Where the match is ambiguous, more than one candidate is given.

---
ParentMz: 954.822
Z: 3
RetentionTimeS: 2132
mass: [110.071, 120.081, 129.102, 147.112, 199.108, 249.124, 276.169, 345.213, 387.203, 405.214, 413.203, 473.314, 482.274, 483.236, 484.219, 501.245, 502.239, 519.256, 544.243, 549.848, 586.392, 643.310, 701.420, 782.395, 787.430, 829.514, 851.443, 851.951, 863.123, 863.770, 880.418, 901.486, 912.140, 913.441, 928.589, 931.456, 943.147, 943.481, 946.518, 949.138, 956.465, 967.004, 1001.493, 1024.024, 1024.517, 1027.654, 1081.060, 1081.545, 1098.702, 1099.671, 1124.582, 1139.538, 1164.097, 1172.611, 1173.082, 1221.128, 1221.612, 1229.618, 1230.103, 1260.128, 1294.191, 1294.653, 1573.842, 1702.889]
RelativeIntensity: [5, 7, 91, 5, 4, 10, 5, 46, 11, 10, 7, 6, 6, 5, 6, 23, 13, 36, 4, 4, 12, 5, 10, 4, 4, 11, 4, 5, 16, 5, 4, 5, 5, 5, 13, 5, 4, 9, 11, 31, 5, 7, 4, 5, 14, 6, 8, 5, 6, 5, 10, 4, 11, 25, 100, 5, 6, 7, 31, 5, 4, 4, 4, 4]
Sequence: EFKNPSLDMVETDEEAVVKDLKPTK [0.99]
Modified residues: none; Monoisotopic mass: 2861.4368 Da; Intensity explained: 58%; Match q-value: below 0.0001; Organism: Akkermansia muciniphila; Observed mass: 2861.444 Da; Stretches of unproven order: E1-K3, P5-L7, M9-V10, E11-E15, P23-T24
What each peak is:
m/z 147.112: y(1)
m/z 345.213: y(3)
m/z 473.314: y(4)
m/z 586.392: y(5)
m/z 701.420: y(6)
m/z 829.514: y(7)
m/z 928.589: y(8)
m/z 1027.654: y(9)
m/z 1098.702: y(10)
m/z 549.848: y(10)²⁺
m/z 851.443: y(15)²⁺
m/z 1024.024: y(18)²⁺
m/z 1172.611: y(21)²⁺
m/z 1229.618: y(22)²⁺
m/z 405.214: b(3)
m/z 519.256: b(4)
m/z 931.456: b(8)
m/z 129.102: y(1)-H2O
m/z 1164.097: y(21)-NH3²⁺
m/z 1221.128: y(22)-NH3²⁺
m/z 387.203: b(3)-H2O
m/z 501.245: b(4)-H2O
m/z 913.441: b(8)-H2O
m/z 249.124: a(2)
m/z 949.138: precursor-NH3³⁺
m/z 199.108: internal PT
m/z 276.169: internal FK
m/z 413.203: internal PSLD
m/z 544.243: internal PSLDM
m/z 643.310: internal PSLDMV
m/z 120.081: Imm-F
m/z 851.951: y(15)²⁺ 13C

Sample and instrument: Sample organism: Akkermansia muciniphila ATCC BAA-835. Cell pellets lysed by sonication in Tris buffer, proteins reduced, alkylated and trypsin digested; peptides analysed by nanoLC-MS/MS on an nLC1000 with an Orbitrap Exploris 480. The enzyme used for digestion was trypsin. Fragment spectra were generated by HCD and measured on Orbitrap Exploris 480.